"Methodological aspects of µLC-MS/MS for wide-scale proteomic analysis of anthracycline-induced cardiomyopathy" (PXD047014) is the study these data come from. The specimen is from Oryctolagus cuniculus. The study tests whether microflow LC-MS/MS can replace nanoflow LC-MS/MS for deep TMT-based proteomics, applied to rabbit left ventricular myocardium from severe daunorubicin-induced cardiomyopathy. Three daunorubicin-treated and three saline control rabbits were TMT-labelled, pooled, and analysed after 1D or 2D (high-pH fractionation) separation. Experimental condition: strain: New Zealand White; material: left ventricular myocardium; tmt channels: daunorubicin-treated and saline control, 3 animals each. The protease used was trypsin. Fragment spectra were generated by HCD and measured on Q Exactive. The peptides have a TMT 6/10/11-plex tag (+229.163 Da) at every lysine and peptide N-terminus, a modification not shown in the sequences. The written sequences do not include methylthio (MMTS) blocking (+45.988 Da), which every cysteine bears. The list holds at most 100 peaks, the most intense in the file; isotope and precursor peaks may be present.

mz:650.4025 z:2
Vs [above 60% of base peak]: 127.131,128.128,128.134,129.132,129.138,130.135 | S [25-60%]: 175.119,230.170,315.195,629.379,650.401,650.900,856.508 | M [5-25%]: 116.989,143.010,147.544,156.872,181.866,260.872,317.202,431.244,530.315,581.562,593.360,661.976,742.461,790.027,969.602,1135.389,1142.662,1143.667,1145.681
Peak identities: 175.119: y1 +R, 317.202: b1 +S, 431.244: b2 +N, 530.315: b3 +V, 629.379: b4 +V, 742.461: b5 +I, 856.508: b6 +N, 969.602: b7 +L, 650.401: precursor++, 230.170: whole tag, 127.131: reporter, 128.128: reporter, 128.134: reporter, 129.132: reporter, 129.138: reporter, 130.135: reporter, 650.900: precursor++ 13C
Match: SNVVINLVGR
Confidence: 99%
Theoretical neutral mass: 1298.7873 Da | Precursor mass error: +2.4 ppm | Matched intensity: 76% | Bond coverage: 8 of 9 | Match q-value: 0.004 | Protein match: NADH dehydrogenase [ubiquinone] 1 alpha subcomplex subunit 9, mitochondrial (NDUFA9, G1TM60) | Position in protein: 123-132 | Species: Oryctolagus cuniculus | Cleavage: one end was not made by the enzyme